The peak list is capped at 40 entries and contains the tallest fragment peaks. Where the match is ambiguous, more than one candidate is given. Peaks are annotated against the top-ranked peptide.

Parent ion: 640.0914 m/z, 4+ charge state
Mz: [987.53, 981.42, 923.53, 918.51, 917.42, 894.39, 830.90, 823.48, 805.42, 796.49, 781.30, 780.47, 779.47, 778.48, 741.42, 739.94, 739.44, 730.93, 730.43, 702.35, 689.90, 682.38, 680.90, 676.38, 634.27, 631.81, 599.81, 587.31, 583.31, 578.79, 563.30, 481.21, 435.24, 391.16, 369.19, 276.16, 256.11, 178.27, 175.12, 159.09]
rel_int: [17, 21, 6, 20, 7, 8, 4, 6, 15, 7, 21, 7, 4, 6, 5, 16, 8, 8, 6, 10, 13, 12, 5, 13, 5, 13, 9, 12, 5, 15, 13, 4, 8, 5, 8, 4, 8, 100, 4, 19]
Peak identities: 276.16 (y2 +EK), 634.27 (y5 +NED), 781.30 (y6 +M(+15.99)), 391.16 (y6(2+)), 894.39 (y7 +L), 981.42 (y8 +S), 796.49 (b7), 689.90 (b12(2+)), 739.44 (b13(2+) +V), 917.42 (y8-CH4SO), 778.48 (b7-H2O), 779.47 (b7-NH3), 680.90 (b12-H2O(2+)), 730.43 (b13-H2O(2+)), 823.48 (b15-H2O(2+)), 583.31 (int. PKVEE), 682.38 (int. PKVEEV), 730.93 (b13-H2O(2+) 13C)
Putative IDs: {"QKALELLPKVEEVVSLM(+15.99)NEDEK": 0.90}
Modified residues: oxidation on M17
Molecular formula: C111H189N27O39S
Theoretical neutral mass: 2556.3357 Da
Precursor error: +0.3 ppm
Protein match: Inhibitor of nuclear factor kappa-B kinase subunit beta (IKBKB, O14920)
Residues: 620-641
Species: Homo sapiens
Precursor neutral mass: 2556.336 Da
Stretches of unproven order: Q1-L7, P8-E12, N18-D20, E21-K22

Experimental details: The sample analysed here came from Homo sapiens. Sample details: material: recombinant IKKbeta with IkBalpha peptide. Digestion enzyme: trypsin. The mass spectrometer used for acquisition was Orbitrap Fusion Lumos.